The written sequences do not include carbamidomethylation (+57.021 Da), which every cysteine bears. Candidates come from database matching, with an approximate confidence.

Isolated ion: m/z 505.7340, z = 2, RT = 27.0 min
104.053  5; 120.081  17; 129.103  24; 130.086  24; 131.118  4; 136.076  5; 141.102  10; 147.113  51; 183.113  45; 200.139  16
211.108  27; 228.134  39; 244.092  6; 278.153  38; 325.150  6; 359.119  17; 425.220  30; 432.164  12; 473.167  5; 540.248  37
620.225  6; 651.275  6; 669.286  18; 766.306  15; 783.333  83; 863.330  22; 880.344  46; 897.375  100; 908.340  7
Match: LNNEDFMK
Confidence: 0.99
Elemental formula: C43H67N11O15S; Calculated mass: 1009.4539 Da; Precursor mass error: -0.4 ppm; Intensity explained: 84%; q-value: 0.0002; Taxon: Toxoplasma gondii; Measured neutral mass: 1009.453 Da; Order not shown by the fragments: none
Peaks accounted for: [(147.11, "y(1)"), (278.15, "y(2)"), (425.22, "y(3)"), (540.25, "y(4)"), (669.29, "y(5)"), (783.33, "y(6)"), (897.38, "y(7)"), (228.13, "b(2)"), (129.10, "y(1)-H2O"), (130.09, "y(1)-NH3"), (651.28, "y(5)-H2O"), (766.31, "y(6)-NH3"), (880.34, "y(7)-NH3"), (211.11, "b(2)-NH3"), (325.15, "b(3)-NH3"), (200.14, "a(2)"), (244.09, "int(NE)"), (359.12, "int(NED)"), (104.05, "imm M"), (120.08, "imm F")]

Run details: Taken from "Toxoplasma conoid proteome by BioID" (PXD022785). The sample comes from Toxoplasma gondii RH. Conditions of this sample: strain: RH Δku80 TATi; material: tachyzoites; treatment: biotin; dose: 150 µM; time: 24 h; medium: ED1 medium in human foreskin fibroblasts; extract: streptavidin pulldown. The protease here was trypsin. Recorded on Q Exactive.